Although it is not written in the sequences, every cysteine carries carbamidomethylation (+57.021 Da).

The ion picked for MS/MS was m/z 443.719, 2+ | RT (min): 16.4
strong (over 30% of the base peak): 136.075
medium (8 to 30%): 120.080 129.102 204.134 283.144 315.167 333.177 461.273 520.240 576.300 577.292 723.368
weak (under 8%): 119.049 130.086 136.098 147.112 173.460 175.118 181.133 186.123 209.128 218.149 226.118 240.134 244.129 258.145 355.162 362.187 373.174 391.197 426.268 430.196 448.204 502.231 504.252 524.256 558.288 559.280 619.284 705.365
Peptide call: YFDKEGK (prob. 99%)
Modified residues: none
Molecular formula: C41H59N9O13
Protein's organism: Fusobacterium nucleatum
Precursor neutral mass: 885.423 Da
Peaks accounted for: 147.112 is y1, 204.134 is y2, 333.177 is y3, 461.273 is y4, 576.300 is y5, 723.368 is y6, 362.187 is y6 2+, 129.102 is y1-H2O, 130.086 is y1-NH3, 186.123 is y2-H2O, 315.167 is y3-H2O, 558.288 is y5-H2O, 283.144 is a2, 240.134 is int. KE-H2O, 244.129 is int. DK, 258.145 is int. KE, 355.162 is int. DKE-H2O, 373.174 is int. DKE, 391.197 is int. FDK, 430.196 is int. DKEG, 520.240 is int. FDKE, 120.080 is imm F, 136.075 is imm Y

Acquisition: The material is from Fusobacterium nucleatum subsp. nucleatum ATCC 23726. The study maps the RNA landscape of Fusobacterium nucleatum and tests the regulatory sRNA FoxI by proteomics. Total protein or outer membrane fractions were analysed from bacteria carrying an empty vector, a FoxI overexpression plasmid, or a plasmid expressing the mutant FoxI-3C, with a gel region of interest analysed. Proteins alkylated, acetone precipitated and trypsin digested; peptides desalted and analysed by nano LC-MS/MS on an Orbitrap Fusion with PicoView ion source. The sample: strain: ATCC 23726. The proteins had been digested by trypsin. Instrument used: Orbitrap Fusion. Fragmentation used: HCD.